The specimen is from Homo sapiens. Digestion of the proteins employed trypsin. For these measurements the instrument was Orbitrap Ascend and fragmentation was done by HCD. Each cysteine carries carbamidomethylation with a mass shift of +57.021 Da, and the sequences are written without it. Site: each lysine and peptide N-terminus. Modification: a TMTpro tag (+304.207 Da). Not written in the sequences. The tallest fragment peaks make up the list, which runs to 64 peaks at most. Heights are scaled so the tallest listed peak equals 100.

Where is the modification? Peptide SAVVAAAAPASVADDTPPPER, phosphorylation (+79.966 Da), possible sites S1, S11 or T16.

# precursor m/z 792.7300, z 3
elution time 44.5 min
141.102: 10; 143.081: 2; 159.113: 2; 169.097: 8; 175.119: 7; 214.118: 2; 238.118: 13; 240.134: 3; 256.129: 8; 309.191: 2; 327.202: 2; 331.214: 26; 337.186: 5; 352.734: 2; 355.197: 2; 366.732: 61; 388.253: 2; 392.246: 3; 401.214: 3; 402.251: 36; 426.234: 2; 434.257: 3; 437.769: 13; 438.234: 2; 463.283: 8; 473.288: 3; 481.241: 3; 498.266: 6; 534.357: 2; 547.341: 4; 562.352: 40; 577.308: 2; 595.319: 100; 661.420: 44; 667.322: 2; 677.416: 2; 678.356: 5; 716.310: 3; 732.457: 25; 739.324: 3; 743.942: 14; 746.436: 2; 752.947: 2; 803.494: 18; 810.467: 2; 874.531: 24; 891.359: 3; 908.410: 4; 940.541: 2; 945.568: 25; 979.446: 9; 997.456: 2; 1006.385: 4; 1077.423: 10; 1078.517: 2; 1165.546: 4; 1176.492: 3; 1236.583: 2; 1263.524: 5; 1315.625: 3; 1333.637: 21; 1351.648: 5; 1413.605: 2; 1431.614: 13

Take y7 at 891.359, y8 at 1006.385 and y9 at 1077.423: this evidence fits T16 and not S11. The evidence from b3 at 562.352, b4 at 661.420 and b5 at 732.457 fits T16 and not S1. Localized to T16: SAVVAAAAPASVADDT[Phospho]PPPER.

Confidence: 0.99
Fragment assignments: 595.319 [y5] | 661.420 [b4] | 562.352 [b3] | 732.457 [b5] | 945.568 [b8] | 874.531 [b7] | 1333.637 [y13-H3PO4] | 803.494 [b6] | 1431.614 [y13] | 238.118 [PAS-H2O internal] | 1077.423 [y9] | 141.102 [AP-CO internal] | 979.446 [y9-H3PO4] | 169.097 [AP internal] | 463.283 [b2] | 256.129 [PAS internal] | 175.119 [y1] | 498.266 [y4] | 678.356 [y6-H3PO4] | 1263.524 [y11] | 1006.385 [y8] | 908.410 [y8-H3PO4] | 1165.546 [y11-H3PO4] | 891.359 [y7] | 401.214 [y3] | 716.310 [y13(2+)] | 392.246 [b1] | 1176.492 [y10] | 240.134 [AAP internal] | 481.241 [y4-NH3] | 426.234 [PASVA internal] | 667.322 [y13-H3PO4(2+)] | 534.357 [a3] | 143.081 [AA internal] | 577.308 [y5-H2O] | 355.197 [PASV internal] | 1078.517 [y10-H3PO4] | 1236.583 [y12-H3PO4] | 1413.605 [y13-H2O] | 214.118 [AAA internal]